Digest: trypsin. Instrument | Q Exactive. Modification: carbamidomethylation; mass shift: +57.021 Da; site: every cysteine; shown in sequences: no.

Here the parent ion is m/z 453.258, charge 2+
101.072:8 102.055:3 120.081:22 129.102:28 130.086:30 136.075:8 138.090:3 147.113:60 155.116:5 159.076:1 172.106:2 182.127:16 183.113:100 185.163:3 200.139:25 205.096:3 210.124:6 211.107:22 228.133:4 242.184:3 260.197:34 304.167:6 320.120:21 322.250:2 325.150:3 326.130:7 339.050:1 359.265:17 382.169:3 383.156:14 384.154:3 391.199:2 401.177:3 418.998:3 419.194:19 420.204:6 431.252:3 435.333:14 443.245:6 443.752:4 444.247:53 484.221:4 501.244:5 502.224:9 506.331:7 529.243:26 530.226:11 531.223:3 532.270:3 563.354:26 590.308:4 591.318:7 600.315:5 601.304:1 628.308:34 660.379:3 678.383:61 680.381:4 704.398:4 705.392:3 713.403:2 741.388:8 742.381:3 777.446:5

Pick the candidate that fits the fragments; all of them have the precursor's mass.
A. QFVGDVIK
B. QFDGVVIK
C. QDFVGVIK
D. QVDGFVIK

D; QVDGFVIK. Match counts for b and y ions: 4 for A, 4 for B, 4 for C and 8 for D.

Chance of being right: 0.99
Peak labels:
a1 101.07
immonium F 120.08
y1-H2O 129.10
y1-NH3 130.09
y1 147.11
a2 200.14
int. GF 205.10
b2-H2O 210.12
b2-NH3 211.11
b2 228.13
y2-H2O 242.18
y2 260.20
int. GFV 304.17
b3-H2O 325.15
b3-NH3 326.13
y3 359.27
b4-H2O 382.17
b4-NH3 383.16
int. VDGF 419.19
parent-H2O++ 444.25
y4 506.33
b5-H2O 529.24
b5-NH3 530.23
y5 563.35
b6-H2O 628.31
y6-H2O 660.38
y6 678.38
b7-H2O 741.39
b7-NH3 742.38
y7 777.45